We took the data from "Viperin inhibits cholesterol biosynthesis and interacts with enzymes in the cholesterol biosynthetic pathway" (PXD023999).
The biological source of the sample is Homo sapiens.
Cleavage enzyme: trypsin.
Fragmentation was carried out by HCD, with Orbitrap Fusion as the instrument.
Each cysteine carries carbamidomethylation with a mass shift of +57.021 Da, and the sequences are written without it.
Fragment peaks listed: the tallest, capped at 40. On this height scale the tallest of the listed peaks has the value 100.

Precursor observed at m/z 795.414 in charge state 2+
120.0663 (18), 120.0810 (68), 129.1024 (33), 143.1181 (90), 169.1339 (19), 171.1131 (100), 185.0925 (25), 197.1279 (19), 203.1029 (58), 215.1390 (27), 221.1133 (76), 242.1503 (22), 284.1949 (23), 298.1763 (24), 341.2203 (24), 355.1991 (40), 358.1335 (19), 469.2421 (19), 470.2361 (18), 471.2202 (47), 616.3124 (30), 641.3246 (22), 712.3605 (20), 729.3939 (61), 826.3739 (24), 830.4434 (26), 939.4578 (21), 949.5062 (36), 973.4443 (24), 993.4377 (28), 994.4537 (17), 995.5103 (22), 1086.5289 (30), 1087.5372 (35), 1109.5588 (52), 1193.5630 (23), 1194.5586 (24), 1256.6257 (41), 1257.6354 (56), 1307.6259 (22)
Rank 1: AVLGANDPEKNFLTT - 99%
Theoretical neutral mass: 1588.8097 Da | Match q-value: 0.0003
Explained peaks: 120.0663 y1, 221.1133 y2, 949.5062 y8, 171.1131 b2, 284.1949 b3, 341.2203 b4, 641.3246 b7, 995.5103 b10, 1109.5588 b11, 1256.6257 b12, 203.1029 y2-H2O, 616.3124 y11-H2O^2, 143.1181 a2, 197.1279 internal LT-H2O, 215.1390 internal LT, 242.1503 internal LGA, 355.1991 internal PEK, 358.1335 internal GAND, 469.2421 internal PEKN, 729.3939 internal PEKNFL, 120.0810 imm. F, 1257.6354 b12 13C